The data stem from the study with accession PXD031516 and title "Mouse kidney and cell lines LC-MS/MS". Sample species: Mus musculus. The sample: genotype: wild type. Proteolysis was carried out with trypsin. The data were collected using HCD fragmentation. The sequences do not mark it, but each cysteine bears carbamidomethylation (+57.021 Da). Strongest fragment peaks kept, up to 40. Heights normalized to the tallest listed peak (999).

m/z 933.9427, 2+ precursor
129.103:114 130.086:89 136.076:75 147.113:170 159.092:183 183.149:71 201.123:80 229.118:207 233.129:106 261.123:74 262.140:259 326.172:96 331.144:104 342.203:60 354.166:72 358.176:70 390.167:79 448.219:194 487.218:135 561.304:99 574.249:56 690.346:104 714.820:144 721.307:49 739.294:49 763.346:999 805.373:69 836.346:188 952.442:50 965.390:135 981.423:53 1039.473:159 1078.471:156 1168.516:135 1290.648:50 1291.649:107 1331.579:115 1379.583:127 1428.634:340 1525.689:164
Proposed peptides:
- LDLPPYESFDELWDK (99%)
Molecular formula: C88H123N17O28 | Precursor mass error: -0.8 ppm | Bond coverage: 13 of 14 | Protein: E3 ubiquitin-protein ligase NEDD4 (Nedd4, P46935) | Location: 858-872 | Species: Mus musculus | Order not shown by the fragments: L1-D2
Peak identities: 763.346 = y12++, 1428.634 = y11, 262.140 = y2, 229.118 = b2, 448.219 = y3, 159.092 = W immonium, 147.113 = y1, 1525.689 = y12, 1039.473 = y8, 714.820 = y11++, 487.218 = PPYE internal, 1168.516 = y9, 1331.579 = y10, 129.103 = y1-H2O, 233.129 = PY-CO internal, 690.346 = y5, 561.304 = y4, 326.172 = DLP internal, 130.086 = y1-NH3, 201.123 = a2, 390.167 = PYE internal, 136.076 = Y immonium, 261.123 = PY internal, 358.176 = PPY internal, 805.373 = y6, 342.203 = b3, 574.249 = PPYES internal, 952.442 = y7, 739.294 = PYESFD internal